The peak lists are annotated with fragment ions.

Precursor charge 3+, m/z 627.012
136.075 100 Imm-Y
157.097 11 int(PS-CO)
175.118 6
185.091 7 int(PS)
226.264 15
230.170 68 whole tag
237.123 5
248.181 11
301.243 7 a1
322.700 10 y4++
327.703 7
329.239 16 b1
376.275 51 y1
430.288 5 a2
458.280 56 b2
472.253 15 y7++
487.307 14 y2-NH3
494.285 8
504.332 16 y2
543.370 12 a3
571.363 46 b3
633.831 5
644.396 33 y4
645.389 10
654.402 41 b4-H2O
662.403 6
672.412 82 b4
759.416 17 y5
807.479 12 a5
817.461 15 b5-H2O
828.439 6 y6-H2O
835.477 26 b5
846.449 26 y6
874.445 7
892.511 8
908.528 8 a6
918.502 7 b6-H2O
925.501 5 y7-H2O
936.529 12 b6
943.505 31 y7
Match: (tmt)-VEITYTPSDGT(-h2o)QK(tmt)
Confidence: 55%
Competing matches: (tmt)-VEITYTPSD(-h2o)GTQK(tmt) (confidence 25%); another sequence or form (confidence 20%)
Positional isomers that this scan does not fully resolve.
Organism: Homo sapiens
Measured neutral mass: 1878.014 Da

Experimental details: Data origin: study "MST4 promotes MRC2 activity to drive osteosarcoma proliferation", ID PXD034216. Taxon: Homo sapiens. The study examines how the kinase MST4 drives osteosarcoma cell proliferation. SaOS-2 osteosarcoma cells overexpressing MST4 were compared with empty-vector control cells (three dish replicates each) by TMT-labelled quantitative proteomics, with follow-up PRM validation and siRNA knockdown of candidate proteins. Cleavage enzyme: trypsin. Instrument: Orbitrap Fusion, HCD.